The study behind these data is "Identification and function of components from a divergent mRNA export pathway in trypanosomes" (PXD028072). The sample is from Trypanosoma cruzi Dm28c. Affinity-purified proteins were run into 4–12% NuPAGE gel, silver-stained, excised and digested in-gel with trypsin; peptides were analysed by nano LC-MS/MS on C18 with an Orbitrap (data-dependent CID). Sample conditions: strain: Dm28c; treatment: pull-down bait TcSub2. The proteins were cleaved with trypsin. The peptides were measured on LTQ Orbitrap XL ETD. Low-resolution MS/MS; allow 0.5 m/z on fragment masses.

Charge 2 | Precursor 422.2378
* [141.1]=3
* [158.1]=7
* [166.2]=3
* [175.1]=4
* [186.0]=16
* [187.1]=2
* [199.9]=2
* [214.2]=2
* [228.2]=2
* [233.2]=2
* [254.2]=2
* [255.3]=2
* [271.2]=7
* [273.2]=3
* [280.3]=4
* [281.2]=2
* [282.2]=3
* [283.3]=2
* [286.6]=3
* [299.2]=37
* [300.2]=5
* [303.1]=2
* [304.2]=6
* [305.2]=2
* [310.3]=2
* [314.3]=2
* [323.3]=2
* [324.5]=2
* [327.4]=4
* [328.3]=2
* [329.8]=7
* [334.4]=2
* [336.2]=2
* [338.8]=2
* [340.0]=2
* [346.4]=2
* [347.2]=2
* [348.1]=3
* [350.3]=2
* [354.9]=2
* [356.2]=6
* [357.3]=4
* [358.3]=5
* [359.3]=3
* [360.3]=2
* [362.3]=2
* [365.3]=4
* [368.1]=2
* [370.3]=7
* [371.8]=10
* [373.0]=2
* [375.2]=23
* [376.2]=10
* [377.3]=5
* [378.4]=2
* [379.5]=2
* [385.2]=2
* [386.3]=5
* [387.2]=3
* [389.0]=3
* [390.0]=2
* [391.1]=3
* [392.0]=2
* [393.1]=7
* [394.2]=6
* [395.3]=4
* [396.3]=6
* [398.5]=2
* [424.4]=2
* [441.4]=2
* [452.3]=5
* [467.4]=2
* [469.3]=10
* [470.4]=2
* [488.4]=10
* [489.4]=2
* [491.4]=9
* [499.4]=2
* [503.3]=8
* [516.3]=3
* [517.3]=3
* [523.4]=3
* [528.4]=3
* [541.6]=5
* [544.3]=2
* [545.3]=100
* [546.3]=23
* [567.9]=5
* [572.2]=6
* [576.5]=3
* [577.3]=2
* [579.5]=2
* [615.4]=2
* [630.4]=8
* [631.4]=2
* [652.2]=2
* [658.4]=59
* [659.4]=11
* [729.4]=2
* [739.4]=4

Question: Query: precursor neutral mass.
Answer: With 1.00728 as the proton mass, (m/z − 1.00728) × 2 = 842.461 Da.

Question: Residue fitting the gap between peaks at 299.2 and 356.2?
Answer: A difference of 57.0 is observed; it matches glycine (G), residue mass 57.0.

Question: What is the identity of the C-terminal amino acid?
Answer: Arginine (R).

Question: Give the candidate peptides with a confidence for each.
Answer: NALGLAER
Probability: 99%

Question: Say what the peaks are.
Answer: y5 at 545.3, y6 at 658.4, b3 at 299.2, y3 at 375.2, y5+i at 546.3, b2 at 186.0, y6+i at 659.4, y4 at 488.4, b5 at 469.3, a3 at 271.2, b4 at 356.2, y2 at 304.2, b5-17 at 452.3, y1 at 175.1, b3-17 at 282.2, y4+i at 489.4, b5+i at 470.4

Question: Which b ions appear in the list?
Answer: b2, b3, b4 and b5.

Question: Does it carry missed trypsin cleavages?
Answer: The peptide contains none.

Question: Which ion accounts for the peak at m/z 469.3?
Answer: Peak at m/z 469.3, assigned b5: the first 5 residues (NALGL), charge 1+.